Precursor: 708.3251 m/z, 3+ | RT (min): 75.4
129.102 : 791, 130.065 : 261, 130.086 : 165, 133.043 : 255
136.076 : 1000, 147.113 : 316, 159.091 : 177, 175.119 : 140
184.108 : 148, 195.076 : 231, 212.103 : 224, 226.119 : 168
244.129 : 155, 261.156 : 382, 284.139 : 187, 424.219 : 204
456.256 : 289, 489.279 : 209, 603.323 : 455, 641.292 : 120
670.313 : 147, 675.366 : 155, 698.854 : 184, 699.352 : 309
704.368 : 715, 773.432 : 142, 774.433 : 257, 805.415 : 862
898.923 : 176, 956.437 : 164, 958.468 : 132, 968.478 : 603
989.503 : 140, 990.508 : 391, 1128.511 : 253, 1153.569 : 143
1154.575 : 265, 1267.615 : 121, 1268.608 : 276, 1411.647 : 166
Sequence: NPDGEKAPWC[+57.0215]YTTNSQVR
Estimated confidence: very high, 99%
Other possibilities: none close
Modifications: carbamidomethylation on C10 | Molecular formula: C90H135N27O31S | Matched intensity: 54% | Backbone bonds with an ion: 12 of 17 | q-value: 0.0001 | From protein: Plasminogen (PLG, P12545) | Protein's organism: Macaca mulatta | Observed mass: 2121.953 Da | Order not shown by the fragments: G4-K6, P8-W9, S15-V17
Assigned peaks:
129.102 : 791 none, 130.065 : 261 none, 130.086 : 165 none, 133.043 : 255 imm. C(cam)
136.076 : 1000 imm. Y, 147.113 : 316 none, 159.091 : 177 imm. W, 175.119 : 140 y1
184.108 : 148 a2, 195.076 : 231 b2-NH3, 212.103 : 224 b2, 226.119 : 168 none
244.129 : 155 none, 261.156 : 382 none, 284.139 : 187 internal-PW, 424.219 : 204 none
456.256 : 289 none, 489.279 : 209 y4, 603.323 : 455 y5, 641.292 : 120 b6
670.313 : 147 y17+++, 675.366 : 155 none, 698.854 : 184 none, 699.352 : 309 none
704.368 : 715 y6, 773.432 : 142 none, 774.433 : 257 none, 805.415 : 862 y7
898.923 : 176 y15++, 956.437 : 164 y16++, 958.468 : 132 none, 968.478 : 603 y8
989.503 : 140 none, 990.508 : 391 none, 1128.511 : 253 y9, 1153.569 : 143 none
1154.575 : 265 none, 1267.615 : 121 none, 1268.608 : 276 none, 1411.647 : 166 y11
Likely co-fragmented peptide: RALDFAVSEYNK (2+, m/z 706.86): y1 147.113, y2 261.156, y3 424.219, b4 456.256, b7 773.432, b9 989.503

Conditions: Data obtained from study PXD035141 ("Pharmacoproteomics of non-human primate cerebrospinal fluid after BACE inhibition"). The specimen is from Macaca mulatta. Enzymatic digestion was performed using trypsin. Recorded with HCD fragmentation (instrument: Q Exactive).